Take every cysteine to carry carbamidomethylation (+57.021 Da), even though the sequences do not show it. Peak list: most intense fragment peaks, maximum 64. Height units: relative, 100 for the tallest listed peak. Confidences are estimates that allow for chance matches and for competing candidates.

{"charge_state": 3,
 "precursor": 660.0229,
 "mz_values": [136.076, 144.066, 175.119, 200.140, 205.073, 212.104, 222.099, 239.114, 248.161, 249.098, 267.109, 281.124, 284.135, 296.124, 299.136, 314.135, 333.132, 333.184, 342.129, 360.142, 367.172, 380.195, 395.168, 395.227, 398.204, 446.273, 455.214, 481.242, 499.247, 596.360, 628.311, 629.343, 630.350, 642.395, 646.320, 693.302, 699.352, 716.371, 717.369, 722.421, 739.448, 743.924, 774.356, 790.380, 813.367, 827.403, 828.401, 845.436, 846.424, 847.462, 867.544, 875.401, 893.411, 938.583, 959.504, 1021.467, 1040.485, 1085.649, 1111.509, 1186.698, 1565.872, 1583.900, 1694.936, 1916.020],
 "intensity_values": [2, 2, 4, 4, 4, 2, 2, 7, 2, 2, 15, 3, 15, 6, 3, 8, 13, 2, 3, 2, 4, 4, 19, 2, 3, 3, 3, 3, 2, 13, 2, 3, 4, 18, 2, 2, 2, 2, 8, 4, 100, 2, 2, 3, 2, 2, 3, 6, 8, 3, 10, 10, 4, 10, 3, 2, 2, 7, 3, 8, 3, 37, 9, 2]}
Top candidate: (fo)-THQPGGSVTFAKPPVIASR
Est. probability: 0.85
Also possible: T(fo)HQPGGSVTFAKPPVIASR (0.05)
Same sequence; the site is what is uncertain.
Modifications: formylation on the N-terminus | Error: +1.8 ppm | Share of listed intensity explained: 68% | From protein: Uncharacterized protein (SMACR_00877, A0A8S8ZJP6) | Position in protein: 292-310 | Neutral mass: 1977.047 Da | Order taken from the database: T1-H2, G5-S7, I16-S18
Ion assignments (first sequence): 175.119: y1+, 200.140: int. AK, 212.104: int. PGG, 239.114: a2+, 249.098: b2-H2O+, 267.109: b2+, 299.136: int. PGGS, 367.172: a3+, 395.168: b3+, 398.204: int. PGGSV, 446.273: y4+, 642.395: y6+, 693.302: b7+, 717.369: b14++, 722.421: y7-NH3+, 739.448: y7+, 743.924: y15++, 774.356: b8-H2O+, 867.544: y8+, 875.401: b9-H2O+, 893.411: b9+, 938.583: y9+, 1040.485: b10+, 1085.649: y10+, 1186.698: y11+, 1565.872: y16-H2O+, 1583.900: y16+, 1694.936: y17-NH3+

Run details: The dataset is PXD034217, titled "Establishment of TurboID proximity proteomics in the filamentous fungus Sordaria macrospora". Taxonomy: Sordaria macrospora. Recorded for this sample: material: mycelium; medium: Sordaria Westergaard's medium with 50 nM biotin and 40 mg/L arginine; time: 4 days growth; treatment: biotin boost 10 µM, 30 min; extract: biotin affinity purification (Strep-Tactin). The peptides result from digestion with trypsin. Measurements were performed with Q Exactive HF as the instrument. Fragment peaks have been charge-reduced to 1+ wherever their charge could be determined.